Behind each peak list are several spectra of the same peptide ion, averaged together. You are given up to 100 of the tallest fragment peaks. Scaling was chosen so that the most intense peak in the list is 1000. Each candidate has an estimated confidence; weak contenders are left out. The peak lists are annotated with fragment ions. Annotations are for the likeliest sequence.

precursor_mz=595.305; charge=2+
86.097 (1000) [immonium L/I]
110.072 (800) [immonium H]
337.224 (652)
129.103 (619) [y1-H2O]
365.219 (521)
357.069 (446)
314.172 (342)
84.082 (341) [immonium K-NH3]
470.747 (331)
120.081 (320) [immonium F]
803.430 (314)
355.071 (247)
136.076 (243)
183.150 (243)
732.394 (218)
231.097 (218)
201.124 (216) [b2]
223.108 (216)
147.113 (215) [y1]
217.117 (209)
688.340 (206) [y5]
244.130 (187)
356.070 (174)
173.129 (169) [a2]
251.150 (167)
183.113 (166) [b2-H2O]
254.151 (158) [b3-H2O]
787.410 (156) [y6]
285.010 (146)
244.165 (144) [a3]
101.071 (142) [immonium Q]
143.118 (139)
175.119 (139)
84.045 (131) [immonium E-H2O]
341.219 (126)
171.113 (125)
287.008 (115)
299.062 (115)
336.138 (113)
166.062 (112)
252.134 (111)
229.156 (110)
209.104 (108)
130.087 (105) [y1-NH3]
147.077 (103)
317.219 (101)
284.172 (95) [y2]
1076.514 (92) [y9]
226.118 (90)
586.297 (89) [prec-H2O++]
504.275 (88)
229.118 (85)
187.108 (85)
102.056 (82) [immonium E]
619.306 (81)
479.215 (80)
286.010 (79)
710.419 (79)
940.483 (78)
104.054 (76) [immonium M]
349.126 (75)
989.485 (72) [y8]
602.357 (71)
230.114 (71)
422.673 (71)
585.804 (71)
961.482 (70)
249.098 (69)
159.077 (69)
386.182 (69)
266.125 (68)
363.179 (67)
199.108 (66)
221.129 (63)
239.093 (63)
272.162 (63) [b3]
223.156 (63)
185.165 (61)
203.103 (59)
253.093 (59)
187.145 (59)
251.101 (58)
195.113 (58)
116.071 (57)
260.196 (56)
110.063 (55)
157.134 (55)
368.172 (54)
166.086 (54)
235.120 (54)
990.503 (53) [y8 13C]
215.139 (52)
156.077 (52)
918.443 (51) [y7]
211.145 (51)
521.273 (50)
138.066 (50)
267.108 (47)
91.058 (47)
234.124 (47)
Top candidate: ISAMVFEQHK
Probability correct: 0.99
Modifications: none; Formula: C53H84N14O15S; Monoisotopic mass: 1188.5961 Da; Backbone bonds with an ion: 7 of 9; Protein: Nuclease SbcCD subunit C (sbcC, P13458); Order not fixed by the main ion series: F6-Q8

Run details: The sample comes from Escherichia coli. Frag. method: HCD.